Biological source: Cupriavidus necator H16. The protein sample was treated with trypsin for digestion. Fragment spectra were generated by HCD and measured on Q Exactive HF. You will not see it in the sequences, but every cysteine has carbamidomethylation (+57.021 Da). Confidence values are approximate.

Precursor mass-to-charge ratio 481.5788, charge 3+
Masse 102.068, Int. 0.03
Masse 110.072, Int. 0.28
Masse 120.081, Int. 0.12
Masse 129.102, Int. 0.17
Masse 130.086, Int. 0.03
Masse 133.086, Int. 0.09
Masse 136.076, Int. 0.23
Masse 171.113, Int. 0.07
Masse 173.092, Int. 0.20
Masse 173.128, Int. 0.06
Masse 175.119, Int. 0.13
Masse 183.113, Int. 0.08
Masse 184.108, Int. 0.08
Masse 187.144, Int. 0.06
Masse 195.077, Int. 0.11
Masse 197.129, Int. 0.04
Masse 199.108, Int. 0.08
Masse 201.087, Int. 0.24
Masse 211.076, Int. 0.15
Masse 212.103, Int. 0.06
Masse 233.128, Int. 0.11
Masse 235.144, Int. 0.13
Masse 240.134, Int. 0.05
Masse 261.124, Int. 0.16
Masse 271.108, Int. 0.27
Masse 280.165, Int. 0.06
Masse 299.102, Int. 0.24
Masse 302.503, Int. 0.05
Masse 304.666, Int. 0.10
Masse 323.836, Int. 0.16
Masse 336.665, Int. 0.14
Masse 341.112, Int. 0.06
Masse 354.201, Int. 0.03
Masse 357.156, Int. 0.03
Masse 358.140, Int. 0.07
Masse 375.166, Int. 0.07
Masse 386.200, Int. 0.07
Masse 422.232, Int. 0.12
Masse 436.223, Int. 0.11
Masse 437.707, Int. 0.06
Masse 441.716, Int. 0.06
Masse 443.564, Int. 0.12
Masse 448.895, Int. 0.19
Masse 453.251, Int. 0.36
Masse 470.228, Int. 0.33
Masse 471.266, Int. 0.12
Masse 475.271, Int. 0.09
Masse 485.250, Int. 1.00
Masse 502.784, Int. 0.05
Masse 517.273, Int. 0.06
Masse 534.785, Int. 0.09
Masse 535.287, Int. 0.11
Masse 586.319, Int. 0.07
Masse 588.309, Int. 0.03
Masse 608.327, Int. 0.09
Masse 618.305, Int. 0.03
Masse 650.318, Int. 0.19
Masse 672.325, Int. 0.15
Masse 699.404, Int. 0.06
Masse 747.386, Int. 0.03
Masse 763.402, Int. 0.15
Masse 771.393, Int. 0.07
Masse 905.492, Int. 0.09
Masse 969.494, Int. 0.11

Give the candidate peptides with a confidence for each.
1. NPYVPTVHM[Oxidation]NVR - 0.99

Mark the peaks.
* 485.250 = y8(2+)
* 453.251 = y8-64(2+)
* 110.072 = imm H
* 136.076 = imm Y
* 336.665 = y5(2+)
* 175.119 = y1
* 443.564 = y11(3+)
* 471.266 = y4-64
* 195.077 = b2-17
* 969.494 = y8
* 304.666 = y5-64(2+)
* 608.327 = y5-64
* 534.785 = y9(2+)
* 905.492 = y8-64
* 184.108 = a2
* 358.140 = b3-17
* 375.166 = b3
* 386.200 = y6(2+)
* 212.103 = b2
* 502.784 = y9-64(2+)
* 357.156 = b3-18
* 354.201 = y6-64(2+)
Likely also present: AEIDVAM[Oxidation]AK, 2+, precursor 482.24. Ions: b2 201.087, y4 436.223, y5 535.287, y6 650.318, y7 763.402